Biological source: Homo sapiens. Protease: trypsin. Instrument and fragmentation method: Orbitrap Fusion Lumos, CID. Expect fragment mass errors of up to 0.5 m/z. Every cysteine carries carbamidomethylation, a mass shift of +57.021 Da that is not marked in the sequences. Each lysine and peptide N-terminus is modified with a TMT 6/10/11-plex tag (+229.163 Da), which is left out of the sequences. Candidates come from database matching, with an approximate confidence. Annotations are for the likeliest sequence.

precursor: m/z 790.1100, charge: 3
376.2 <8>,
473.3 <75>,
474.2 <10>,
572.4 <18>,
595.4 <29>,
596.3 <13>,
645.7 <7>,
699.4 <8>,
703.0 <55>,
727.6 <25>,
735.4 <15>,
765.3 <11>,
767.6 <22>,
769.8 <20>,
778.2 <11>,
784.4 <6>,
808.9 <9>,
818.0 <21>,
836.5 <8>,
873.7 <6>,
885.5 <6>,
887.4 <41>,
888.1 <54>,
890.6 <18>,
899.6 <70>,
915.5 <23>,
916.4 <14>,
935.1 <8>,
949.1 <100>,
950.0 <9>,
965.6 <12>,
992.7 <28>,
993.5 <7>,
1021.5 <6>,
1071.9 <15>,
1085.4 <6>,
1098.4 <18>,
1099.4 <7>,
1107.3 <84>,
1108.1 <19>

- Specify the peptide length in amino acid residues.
  Residues: 17.

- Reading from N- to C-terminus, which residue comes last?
  Histidine (H)

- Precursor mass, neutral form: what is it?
  The expression (m/z − 1.00728) × 3 evaluates to 2367.308 Da.

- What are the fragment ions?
  y6 (595.4) | y11++ (727.6) | y14++ +ESE (899.6) | b4 (699.4) | b6 +SE (915.5) | b11++ (887.4) | b13++ +PI (992.7) | b14++ +G (1021.5) | b15++ +T (1071.9) | b16++ +A (1107.3) | b16-H2O++ (1098.4) | prec-H2O+++ (784.4) | y6 13C (596.3) | b6 13C (916.4)

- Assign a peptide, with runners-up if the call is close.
  INLESEPQEFKPIGTAH
Match probability: 99%
Alternatives: -

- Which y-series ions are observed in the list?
  y6, y11 and y14.